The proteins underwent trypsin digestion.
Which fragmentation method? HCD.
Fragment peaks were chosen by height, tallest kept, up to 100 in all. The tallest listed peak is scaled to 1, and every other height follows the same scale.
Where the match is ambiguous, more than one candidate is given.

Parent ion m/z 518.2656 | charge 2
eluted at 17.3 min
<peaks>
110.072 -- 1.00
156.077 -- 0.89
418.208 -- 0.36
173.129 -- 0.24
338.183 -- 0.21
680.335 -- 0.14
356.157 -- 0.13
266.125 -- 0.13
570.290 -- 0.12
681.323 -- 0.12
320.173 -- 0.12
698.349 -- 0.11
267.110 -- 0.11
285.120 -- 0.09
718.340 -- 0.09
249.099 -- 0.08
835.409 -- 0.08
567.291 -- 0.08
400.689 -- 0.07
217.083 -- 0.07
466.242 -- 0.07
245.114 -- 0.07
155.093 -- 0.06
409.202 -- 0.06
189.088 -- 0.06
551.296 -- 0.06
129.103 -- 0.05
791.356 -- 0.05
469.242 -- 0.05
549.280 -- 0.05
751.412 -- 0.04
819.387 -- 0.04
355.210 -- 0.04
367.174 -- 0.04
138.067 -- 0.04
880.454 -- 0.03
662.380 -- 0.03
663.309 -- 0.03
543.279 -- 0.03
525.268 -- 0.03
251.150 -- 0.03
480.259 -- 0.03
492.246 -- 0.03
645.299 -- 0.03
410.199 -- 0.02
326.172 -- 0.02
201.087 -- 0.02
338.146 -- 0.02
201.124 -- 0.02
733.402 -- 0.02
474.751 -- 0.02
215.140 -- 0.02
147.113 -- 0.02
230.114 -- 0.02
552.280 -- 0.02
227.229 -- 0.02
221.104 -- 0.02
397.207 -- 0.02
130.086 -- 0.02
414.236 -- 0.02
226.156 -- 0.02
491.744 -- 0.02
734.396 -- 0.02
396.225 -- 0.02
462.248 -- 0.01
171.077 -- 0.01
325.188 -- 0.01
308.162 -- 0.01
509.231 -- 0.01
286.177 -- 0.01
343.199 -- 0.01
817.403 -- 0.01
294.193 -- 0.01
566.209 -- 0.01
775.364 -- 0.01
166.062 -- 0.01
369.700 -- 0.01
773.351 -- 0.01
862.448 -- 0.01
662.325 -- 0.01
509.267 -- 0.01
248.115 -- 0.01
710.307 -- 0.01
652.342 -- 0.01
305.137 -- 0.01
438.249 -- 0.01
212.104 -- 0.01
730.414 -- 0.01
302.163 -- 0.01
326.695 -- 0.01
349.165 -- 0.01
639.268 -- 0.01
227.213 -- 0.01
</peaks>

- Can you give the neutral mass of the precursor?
  With 1.00728 as the proton mass, (m/z − 1.00728) × 2 = 1034.517 Da.

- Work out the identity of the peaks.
  156.077: y1 +H | 285.120: y2 +E | 356.157: y3 +A | 469.242: y4 +I | 570.290: y5 +T | 698.349: y6 +Q | 835.409: y7 +H | 418.208: y7 2+ | 474.751: y8 2+ +L | 201.124: b2 +SL | 338.183: b3 +H | 466.242: b4 +Q | 567.291: b5 +T | 751.412: b7 +IA | 880.454: b8 +E | 138.067: y1-H2O | 267.110: y2-H2O | 338.146: y3-H2O | 552.280: y5-H2O | 680.335: y6-H2O | 681.323: y6-NH3 | 817.403: y7-H2O | 409.202: y7-H2O 2+ | 320.173: b3-H2O | 549.280: b5-H2O | 733.402: b7-H2O | 862.448: b8-H2O | 173.129: a2 | 438.249: a4 | 201.087: AE internal | 212.104: QT-H2O internal | 215.140: TI internal | 230.114: QT internal | 251.150: LH internal | 266.125: HQ internal | 286.177: TIA internal | 325.188: QTI-H2O internal | 343.199: QTI internal | 349.165: HQT-H2O internal | 367.174: HQT internal | 414.236: QTIA internal | 480.259: LHQT internal | 110.072: immonium H

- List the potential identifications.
  SLHQTIAEH
Confidence: 0.99

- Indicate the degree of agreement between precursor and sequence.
  Theoretical m/z 518.2645; mass error +2.1 ppm.

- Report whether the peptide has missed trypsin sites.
  No, none.

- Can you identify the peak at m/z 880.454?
  The identity of the m/z 880.454 peak is b8: the first 8 residues (SLHQTIAE), charge 1+.